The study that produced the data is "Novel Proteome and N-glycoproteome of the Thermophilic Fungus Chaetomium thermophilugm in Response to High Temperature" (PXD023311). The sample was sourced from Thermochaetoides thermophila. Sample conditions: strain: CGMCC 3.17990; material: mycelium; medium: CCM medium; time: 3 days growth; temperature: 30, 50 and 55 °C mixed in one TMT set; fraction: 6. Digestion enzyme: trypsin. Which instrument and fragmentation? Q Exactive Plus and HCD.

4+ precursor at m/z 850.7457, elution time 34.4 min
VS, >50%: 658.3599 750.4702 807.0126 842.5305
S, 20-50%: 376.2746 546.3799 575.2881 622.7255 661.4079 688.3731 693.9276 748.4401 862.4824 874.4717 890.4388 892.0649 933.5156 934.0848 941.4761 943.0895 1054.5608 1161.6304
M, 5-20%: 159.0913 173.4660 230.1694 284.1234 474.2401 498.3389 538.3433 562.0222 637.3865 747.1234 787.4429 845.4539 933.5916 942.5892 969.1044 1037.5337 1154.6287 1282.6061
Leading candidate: [TMT6plex]-YIQK[TMT6plex]PNAIILAVTAANVDLANSDGLK[TMT6plex] (99%)
PTMs: a TMT 6/10/11-plex tag on the N-terminus, a TMT 6/10/11-plex tag on K4 and a TMT 6/10/11-plex tag on K26 | Matched intensity: 62% | Bonds covered: 14 of 25 | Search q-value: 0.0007 | From protein: Vacuolar protein sorting-associated protein 1 (CTHT_0061810, G0SFF0) | Location: 197-222 | Species: Chaetomium thermophilum | Measured neutral mass: 3398.954 Da | Order taken from the database: Y1-A7, A14-V17, D18-L19, G24-L25
Peak identities: 376.2746 -> y1, 546.3799 -> y3, 661.4079 -> y4, 748.4401 -> y5, 862.4824 -> y6, 933.5156 -> y7, 1161.6304 -> y9, 637.3865 -> b7 2+, 693.9276 -> b8 2+, 750.4702 -> b9 2+, 807.0126 -> b10 2+, 842.5305 -> b11 2+, 892.0649 -> b12 2+, 942.5892 -> b13 2+, 845.4539 -> y6-NH3, 933.5916 -> b13-H2O 2+, 969.1044 -> b14-H2O 2+, 230.1694 -> whole tag, 934.0848 -> b13-H2O 2+ M+1, 943.0895 -> b13 2+ M+1